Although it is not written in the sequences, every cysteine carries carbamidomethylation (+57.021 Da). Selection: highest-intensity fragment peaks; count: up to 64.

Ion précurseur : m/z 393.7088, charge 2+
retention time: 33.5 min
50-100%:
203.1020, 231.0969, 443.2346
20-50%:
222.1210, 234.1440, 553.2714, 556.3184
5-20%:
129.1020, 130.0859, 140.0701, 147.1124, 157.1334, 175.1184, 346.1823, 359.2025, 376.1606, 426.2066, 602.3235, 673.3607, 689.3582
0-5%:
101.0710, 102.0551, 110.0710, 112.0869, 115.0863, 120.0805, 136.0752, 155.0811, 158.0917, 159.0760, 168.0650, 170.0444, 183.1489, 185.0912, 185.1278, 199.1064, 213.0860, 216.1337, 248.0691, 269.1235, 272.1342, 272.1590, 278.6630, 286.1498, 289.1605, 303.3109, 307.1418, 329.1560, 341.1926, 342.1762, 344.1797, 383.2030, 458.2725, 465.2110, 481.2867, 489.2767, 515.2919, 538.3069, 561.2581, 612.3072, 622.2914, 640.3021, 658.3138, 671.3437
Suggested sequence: TELPGNR
ID confidence: secure, 99%
Modifications: none | Molecular formula: C32H55N11O12 | Monoisotopic mass: 785.4032 Da | Precursor error: -0.2 ppm | Measured neutral mass: 785.403 Da
Assigned peaks: 443.2346 = y4+, 231.0969 = b2+, 203.1020 = a2+, 222.1210 = y4++, 556.3184 = y5+, 346.1823 = y3+, 175.1184 = y1+, 426.2066 = y4-NH3+, 344.1797 = b3+, 158.0917 = y1-NH3+, 155.0811 = internal PG, 102.0551 = immonium E, 289.1605 = y2+, 112.0869 = immonium R-NH3, 213.0860 = b2-H2O+, 329.1560 = y3-NH3+, 278.6630 = y5++, 272.1342 = y2-NH3+, 269.1235 = internal PGN

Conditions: Digestion protease: trypsin. The mass spectrometer was Q Exactive HF.